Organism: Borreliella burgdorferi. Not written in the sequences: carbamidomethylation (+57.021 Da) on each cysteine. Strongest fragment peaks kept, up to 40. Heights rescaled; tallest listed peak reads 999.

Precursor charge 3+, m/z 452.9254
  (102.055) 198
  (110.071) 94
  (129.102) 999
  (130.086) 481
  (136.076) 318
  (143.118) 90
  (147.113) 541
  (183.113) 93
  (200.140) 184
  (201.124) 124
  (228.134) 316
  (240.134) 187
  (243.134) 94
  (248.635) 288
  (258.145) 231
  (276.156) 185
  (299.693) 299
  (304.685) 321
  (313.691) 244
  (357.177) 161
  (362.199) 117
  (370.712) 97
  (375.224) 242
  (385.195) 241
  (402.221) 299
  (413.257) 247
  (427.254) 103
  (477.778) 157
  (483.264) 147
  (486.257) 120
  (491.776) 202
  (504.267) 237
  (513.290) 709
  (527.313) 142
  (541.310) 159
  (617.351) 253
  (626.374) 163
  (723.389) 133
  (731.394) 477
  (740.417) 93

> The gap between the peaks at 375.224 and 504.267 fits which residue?
Delta = 129.043; match: glutamate (E) (residue mass 129.043).

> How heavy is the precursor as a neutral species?
1355.754 Da, calculated as (m/z − 1.00728) × 3.

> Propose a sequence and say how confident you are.
N[Deamidated]GIVKINIEDIK
Certainty: 90%

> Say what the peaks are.
102.055 [Imm-E]; 129.102 [y1-H2O+]; 130.086 [y1-NH3+]; 147.113 [y1+]; 200.140 [int IN-CO]; 228.134 [int IN]; 243.134 [int IE]; 248.635 [b5-NH3++]; 258.145 [a3+]; 304.685 [b6-H2O++]; 313.691 [b6++]; 357.177 [y6-H2O++]; 362.199 [b7-NH3++]; 370.712 [b7++]; 375.224 [y3+]; 385.195 [b4+]; 427.254 [b8++]; 477.778 [y8-H2O++]; 483.264 [b9-NH3++]; 486.257 [y4-H2O+]; 491.776 [b9++]; 504.267 [y4+]; 513.290 [b5+]; 527.313 [y9-H2O++]; 617.351 [y5+]; 626.374 [b6+]; 723.389 [b7-NH3+]; 731.394 [y6+]; 740.417 [b7+]

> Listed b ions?
b4, b5, b6, b7, b8 and b9.